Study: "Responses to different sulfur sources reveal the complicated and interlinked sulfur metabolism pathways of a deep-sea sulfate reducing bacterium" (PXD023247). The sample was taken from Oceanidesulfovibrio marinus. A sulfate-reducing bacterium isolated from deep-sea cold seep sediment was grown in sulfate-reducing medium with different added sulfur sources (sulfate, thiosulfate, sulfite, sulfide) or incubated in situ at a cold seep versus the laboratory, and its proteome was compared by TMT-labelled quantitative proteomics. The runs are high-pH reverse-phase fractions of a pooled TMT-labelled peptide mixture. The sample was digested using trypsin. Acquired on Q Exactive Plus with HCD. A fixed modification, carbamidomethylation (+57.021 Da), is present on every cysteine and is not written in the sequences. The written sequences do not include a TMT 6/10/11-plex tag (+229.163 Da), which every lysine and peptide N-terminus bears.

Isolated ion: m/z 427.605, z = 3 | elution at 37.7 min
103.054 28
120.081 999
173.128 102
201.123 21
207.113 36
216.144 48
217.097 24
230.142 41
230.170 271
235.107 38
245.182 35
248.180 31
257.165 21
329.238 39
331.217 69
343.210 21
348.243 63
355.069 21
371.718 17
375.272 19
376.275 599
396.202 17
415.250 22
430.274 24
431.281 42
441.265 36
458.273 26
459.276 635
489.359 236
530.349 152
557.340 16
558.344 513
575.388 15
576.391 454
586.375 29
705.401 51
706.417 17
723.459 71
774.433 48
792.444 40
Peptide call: TQVFSLK
Match probability: 99%
Other candidates: none close
Bond coverage: 6 of 6
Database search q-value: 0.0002
Protein: Large ribosomal subunit protein bL25 (rplY, A0A6P1ZMI1)
Location: 61-67
Stretches of unproven order: none
Interpreted peaks: [(120.081, "imm. F"), (173.128, "int(SL-CO)"), (201.123, "int(SL)"), (207.113, "int(FS-CO)"), (217.097, "int(FS-H2O)"), (230.170, "cleaved tag"), (235.107, "int(FS)"), (245.182, "y2 2+"), (331.217, "b1"), (376.275, "y1"), (431.281, "a2"), (441.265, "b2-H2O"), (459.276, "b2"), (489.359, "y2"), (530.349, "a3"), (558.344, "b3"), (576.391, "y3"), (723.459, "y4"), (774.433, "b5-H2O"), (792.444, "b5")]